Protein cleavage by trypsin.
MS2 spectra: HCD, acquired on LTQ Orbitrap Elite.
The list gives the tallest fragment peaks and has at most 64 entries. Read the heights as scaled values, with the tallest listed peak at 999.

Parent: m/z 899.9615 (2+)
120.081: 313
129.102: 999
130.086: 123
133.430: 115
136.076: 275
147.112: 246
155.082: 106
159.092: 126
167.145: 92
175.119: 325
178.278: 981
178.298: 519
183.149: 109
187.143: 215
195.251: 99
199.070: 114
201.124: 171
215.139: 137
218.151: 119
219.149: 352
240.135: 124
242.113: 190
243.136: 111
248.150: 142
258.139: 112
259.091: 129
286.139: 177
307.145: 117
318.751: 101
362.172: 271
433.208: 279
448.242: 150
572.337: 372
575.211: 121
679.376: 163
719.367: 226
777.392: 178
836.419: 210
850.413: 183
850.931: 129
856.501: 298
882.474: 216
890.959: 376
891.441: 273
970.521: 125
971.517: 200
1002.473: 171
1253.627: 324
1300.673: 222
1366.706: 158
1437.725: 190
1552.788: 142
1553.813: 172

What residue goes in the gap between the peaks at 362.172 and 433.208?
The match is alanine (A): gap 71.036, residue mass 71.037.

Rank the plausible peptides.
VFDAIMNFRKEETAK
Confidence in the match: near certain, 99%
Not ruled out: none

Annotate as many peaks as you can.
147.112 (y1), 218.151 (y2), 448.242 (y4), 1253.627 (y10), 1366.706 (y11), 1437.725 (y12), 719.367 (y12++), 1552.788 (y13), 850.413 (y14++), 362.172 (b3), 433.208 (b4), 129.102 (y1-H2O), 130.086 (y1-NH3), 201.124 (y2-NH3), 219.149 (a2), 890.959 (precursor-H2O++), 891.441 (precursor-NH3++), 120.081 (immonium F)

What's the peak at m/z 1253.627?
Peak m/z 1253.627 -> y10: the last 10 residues (MNFRKEETAK), charge 1+.